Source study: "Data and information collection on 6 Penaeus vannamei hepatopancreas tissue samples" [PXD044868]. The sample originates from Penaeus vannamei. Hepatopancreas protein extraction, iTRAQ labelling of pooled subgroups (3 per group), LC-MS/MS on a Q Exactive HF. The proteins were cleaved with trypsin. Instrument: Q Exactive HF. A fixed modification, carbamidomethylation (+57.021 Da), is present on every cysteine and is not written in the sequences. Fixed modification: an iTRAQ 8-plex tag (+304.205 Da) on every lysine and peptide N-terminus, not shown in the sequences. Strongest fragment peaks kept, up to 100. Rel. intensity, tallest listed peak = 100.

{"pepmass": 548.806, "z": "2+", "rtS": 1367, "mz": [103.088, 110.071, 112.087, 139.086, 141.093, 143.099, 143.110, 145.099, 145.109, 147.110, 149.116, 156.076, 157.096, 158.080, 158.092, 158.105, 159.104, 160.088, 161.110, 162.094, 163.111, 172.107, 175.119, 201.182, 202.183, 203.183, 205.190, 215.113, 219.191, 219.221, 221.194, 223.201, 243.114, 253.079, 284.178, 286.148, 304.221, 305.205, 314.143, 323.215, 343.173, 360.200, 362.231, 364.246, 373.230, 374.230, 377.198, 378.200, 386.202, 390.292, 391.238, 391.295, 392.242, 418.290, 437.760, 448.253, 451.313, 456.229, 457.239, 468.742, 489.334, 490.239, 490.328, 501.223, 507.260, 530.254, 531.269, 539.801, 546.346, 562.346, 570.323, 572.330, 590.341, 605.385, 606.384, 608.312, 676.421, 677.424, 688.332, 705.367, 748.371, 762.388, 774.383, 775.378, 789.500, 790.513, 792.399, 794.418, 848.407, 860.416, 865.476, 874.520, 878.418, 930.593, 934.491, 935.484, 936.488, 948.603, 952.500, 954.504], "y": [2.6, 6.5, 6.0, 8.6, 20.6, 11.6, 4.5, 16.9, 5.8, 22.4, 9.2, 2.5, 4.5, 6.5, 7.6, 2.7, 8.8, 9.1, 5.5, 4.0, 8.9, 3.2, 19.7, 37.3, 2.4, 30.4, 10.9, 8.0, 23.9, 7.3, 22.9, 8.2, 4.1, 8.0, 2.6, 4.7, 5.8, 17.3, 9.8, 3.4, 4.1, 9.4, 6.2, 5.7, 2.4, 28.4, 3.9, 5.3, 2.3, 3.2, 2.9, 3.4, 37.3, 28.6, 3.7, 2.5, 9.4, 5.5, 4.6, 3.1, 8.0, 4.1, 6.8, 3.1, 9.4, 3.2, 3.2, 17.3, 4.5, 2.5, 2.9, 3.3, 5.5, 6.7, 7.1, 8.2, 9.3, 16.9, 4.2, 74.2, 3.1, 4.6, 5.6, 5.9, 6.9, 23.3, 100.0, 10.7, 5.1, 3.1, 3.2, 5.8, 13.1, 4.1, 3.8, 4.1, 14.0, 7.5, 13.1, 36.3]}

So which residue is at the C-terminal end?
R = arginine.

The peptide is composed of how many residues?
Peptide length = 8 residues.

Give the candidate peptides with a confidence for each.
SPTFGAGR 99%

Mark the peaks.
112.087 [imm R-NH3]; 158.092 [y1-NH3]; 175.119 [y1]; 215.113 [y2-NH3]; 286.148 [y3-NH3]; 343.173 [y4-NH3]; 360.200 [y4]; 364.246 [a1]; 392.242 [b1]; 490.239 [y5-NH3]; 507.260 [y5]; 539.801 [precursor-H2O(2+)]; 562.346 [a3]; 572.330 [b3-H2O]; 590.341 [b3]; 608.312 [y6]; 688.332 [y7-NH3]; 705.367 [y7]; 865.476 [b6]

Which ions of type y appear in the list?
y1, y4, y5, y6 and y7.

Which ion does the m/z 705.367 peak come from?
That's y7 at m/z 705.367, in other words the last 7 residues (PTFGAGR), charge 1+.

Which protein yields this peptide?
Laminin subunit alpha (C7M84_002668, A0A423TQC0), residues 3062 to 3069.

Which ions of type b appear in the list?
b1, b3 and b6.